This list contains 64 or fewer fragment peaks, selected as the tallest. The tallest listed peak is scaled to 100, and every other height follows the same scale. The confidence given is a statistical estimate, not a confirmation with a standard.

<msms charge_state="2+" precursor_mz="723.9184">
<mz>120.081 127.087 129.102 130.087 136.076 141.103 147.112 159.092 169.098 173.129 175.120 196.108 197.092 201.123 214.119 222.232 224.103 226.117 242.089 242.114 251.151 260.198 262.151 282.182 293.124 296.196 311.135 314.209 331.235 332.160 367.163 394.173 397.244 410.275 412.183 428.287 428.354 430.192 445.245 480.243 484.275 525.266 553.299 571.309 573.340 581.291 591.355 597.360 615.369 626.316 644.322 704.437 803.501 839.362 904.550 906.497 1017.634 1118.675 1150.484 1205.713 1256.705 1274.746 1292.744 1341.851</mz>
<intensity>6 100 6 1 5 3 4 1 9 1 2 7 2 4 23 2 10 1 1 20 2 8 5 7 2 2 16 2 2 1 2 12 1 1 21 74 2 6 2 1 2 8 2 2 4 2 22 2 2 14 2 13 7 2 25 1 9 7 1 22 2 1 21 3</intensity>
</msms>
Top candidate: GPSSSSAFLKPKIK
Confidence: 90%
PTMs: none
Chemical formula: C66H111N17O19
Precursor mass error: -1.4 ppm
Bonds covered: 5 of 13
Protein match: RNA polymerase II-associated protein (BJF96_g9972, A0A2J8DS90)
Precursor neutral mass: 1445.822 Da
Peak annotations: F immonium 120.081, a(2) 127.087, y(1)-18 129.102, y(1)-17 130.087, y(1) 147.112, a(3) 214.119, b(3)-18 224.103, b(3) 242.114, y(2) 260.198, b(4)-18 311.135, y(10) 1118.675, y(11) 1205.713, y(12)-18 1274.746, y(12) 1292.744

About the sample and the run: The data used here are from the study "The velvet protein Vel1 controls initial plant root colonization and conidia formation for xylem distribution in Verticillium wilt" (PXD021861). Taxonomy: Verticillium dahliae JR2. Recorded for this sample: strain: JR2; material: mycelium; medium: potato dextrose medium; time: 72 h growth; extract: GFP-Trap affinity pull-down. Digestion of the proteins employed trypsin. Acquisition was done on Q Exactive HF. Multiply charged fragments may be listed at their singly charged m/z, since the data were charge-deconvoluted.